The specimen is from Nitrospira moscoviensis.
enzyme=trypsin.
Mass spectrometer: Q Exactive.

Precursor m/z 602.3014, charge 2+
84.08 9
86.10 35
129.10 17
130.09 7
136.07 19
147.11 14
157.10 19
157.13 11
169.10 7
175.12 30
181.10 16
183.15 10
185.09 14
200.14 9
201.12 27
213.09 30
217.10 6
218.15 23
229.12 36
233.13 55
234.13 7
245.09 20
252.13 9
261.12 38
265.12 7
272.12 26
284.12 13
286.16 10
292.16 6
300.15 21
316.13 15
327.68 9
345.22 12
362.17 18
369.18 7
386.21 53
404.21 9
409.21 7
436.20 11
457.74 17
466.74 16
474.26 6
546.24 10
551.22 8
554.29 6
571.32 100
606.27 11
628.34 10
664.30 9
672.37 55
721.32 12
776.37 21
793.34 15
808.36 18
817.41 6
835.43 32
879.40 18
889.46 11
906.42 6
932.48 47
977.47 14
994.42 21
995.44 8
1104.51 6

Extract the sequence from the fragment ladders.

With a charge of 2+, the precursor at m/z 602.3014 amounts to 1202.588 Da as a neutral molecule.

y fragments, read from the C-terminus, starting with one water and one proton (19.018):
y1 175.12: +156.10 = R
y3 345.22: +170.10 = a gap, perhaps A + V, or G + L/I
y4 474.26: +129.04 = E
y5 571.32: +97.06 = P
y6 672.37: +101.05 = T
y7 835.43: +163.06 = Y
y8 932.48: +97.05 = P
From the end of the y ladder to the whole peptide (MH+): 271.12 = a gap, perhaps D + R

b ladder from the N-terminus, baseline proton = 1.007:
b? 157.10: +156.09 = a gap, perhaps R, or G + V
b? 272.12: +115.02 = D

Combined: [156.09]DPYTPE[170.10]R. These steps give only the mass of each gap.

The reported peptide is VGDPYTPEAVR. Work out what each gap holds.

The gap of 156.09 is VG, calculated 156.090.
The gap of 170.10 is AV, calculated 170.106.
The peptide's calculated mass is 1202.593 Da.

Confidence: confident, 99%
Matched peaks: y1 +R = 175.12, y3 +AV = 345.22, y4 +E = 474.26, y5 +P = 571.32, y5++ = 286.16, y6 +T = 672.37, y7 +Y = 835.43, y8 +P = 932.48, y8++ = 466.74, b2 +VG = 157.10, b3 +D = 272.12, y5-NH3 = 554.29, y6-H2O++ = 327.68, y7-H2O = 817.41, y7-H2O++ = 409.21, y8-H2O++ = 457.74, a2 = 129.10, int(PYT) = 362.17, imm Y = 136.07
Another precursor seems to contribute: VEAIEYDPNR, charge 2, m/z 603.29; its peaks: b2 = 229.12, b3 = 300.15, y3 = 386.21, y5 = 664.30, y6 = 793.34, y8 = 977.47